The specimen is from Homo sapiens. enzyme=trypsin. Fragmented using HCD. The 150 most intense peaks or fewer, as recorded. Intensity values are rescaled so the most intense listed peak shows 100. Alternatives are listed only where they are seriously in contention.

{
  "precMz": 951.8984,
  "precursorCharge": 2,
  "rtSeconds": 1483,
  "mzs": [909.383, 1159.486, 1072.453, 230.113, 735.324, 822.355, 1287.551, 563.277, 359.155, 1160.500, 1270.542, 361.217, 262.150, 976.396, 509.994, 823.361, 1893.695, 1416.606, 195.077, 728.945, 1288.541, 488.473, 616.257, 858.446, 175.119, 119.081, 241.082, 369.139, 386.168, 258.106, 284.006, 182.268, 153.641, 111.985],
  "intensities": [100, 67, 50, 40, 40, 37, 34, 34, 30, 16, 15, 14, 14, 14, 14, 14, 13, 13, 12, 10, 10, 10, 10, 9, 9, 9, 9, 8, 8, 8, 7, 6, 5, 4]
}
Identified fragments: 175.119 -> y1, 262.150 -> y2, 361.217 -> y3, 563.277 -> y5, 735.324 -> y7, 822.355 -> y8, 909.383 -> y9, 1072.453 -> y10, 1159.486 -> y11, 1287.551 -> y12, 230.113 -> b2, 359.155 -> b3, 616.257 -> b5, 976.396 -> b8-H2O, 258.106 -> internal QE, 386.168 -> internal QEQ, 823.361 -> y8 isotope
First choice: TQEQEQSYSSGDSDVSR
Conf.: 0.99
Modifications: none
Molecular formula: C74H115N23O36
Precursor mass error: -2.8 ppm
Share of listed intensity explained: 75%
Protein: E3 ubiquitin-protein ligase Topors (TOPORS, Q9NS56)
Location: 515-531
Species: Homo sapiens
Observed mass: 1901.782 Da